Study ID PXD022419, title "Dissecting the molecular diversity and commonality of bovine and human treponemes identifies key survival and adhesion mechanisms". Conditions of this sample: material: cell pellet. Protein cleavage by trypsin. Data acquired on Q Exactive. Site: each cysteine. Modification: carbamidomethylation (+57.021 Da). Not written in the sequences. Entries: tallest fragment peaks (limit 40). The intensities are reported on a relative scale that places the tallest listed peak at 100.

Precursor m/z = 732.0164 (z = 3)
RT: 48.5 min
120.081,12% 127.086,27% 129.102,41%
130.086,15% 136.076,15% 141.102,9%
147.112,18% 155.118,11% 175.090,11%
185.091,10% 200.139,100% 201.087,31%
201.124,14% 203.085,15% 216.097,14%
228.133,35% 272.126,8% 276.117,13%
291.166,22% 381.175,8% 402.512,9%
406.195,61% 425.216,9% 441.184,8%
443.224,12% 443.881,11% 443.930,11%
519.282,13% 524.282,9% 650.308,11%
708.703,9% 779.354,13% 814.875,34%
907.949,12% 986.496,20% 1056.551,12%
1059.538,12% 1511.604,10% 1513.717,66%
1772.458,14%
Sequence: NINTVTTEVNNGSAEMLN[+0.9840]GSK (0.90)
Modified residues: deamidation on N18 | Chemical formula: C88H148N26O37S | Precursor mass error: +2.5 ppm | Explained intensity: 54% | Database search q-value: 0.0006
Peak identities:
y1-H2O: 129.102
y1-NH3: 130.086
y1: 147.112
a2: 200.139
internal-AE: 201.087
internal-TV: 201.124
internal-NT: 216.097
b2: 228.133
y3: 291.166
y7-H2O 2+: 381.175
y4: 406.195
b4-H2O: 425.216
b4: 443.224
y5: 519.282
b5-H2O: 524.282
y6: 650.308
y7: 779.354